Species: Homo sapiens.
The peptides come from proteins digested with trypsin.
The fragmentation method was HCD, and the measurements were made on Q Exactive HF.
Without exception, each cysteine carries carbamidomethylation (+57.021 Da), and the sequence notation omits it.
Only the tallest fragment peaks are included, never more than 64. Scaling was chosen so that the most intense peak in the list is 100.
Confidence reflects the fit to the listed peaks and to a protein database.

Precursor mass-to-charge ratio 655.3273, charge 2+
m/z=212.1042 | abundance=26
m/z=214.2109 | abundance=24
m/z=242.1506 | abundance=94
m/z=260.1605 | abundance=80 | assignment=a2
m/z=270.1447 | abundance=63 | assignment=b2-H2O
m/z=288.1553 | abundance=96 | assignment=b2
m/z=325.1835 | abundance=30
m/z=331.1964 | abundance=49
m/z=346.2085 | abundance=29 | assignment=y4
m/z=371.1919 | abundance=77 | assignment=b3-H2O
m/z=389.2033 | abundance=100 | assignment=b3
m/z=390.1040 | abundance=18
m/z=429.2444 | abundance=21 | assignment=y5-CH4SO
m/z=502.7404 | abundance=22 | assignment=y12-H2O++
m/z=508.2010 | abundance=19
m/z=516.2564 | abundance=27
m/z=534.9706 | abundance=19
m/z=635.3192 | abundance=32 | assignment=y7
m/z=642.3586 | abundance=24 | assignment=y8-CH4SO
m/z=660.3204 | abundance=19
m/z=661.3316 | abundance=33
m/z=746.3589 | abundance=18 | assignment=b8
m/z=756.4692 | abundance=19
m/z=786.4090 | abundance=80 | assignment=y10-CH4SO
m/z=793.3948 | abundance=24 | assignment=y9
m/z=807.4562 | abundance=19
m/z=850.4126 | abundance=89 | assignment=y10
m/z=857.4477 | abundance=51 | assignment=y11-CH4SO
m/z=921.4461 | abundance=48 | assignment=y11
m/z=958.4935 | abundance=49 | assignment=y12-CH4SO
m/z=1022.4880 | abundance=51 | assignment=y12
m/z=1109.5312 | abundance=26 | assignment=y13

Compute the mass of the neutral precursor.
1308.640 Da. Working: subtract the proton mass 1.00728 from the m/z, then multiply by 2.

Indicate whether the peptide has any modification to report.
Yes. To be listed: lactylation on K1 and oxidation on M10.

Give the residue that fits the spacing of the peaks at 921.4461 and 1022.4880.
The match is threonine (T): gap 101.0419, residue mass 101.0477.

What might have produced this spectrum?
K(lac)STAGSAAAM(ox)AGAK
Probability correct: 90%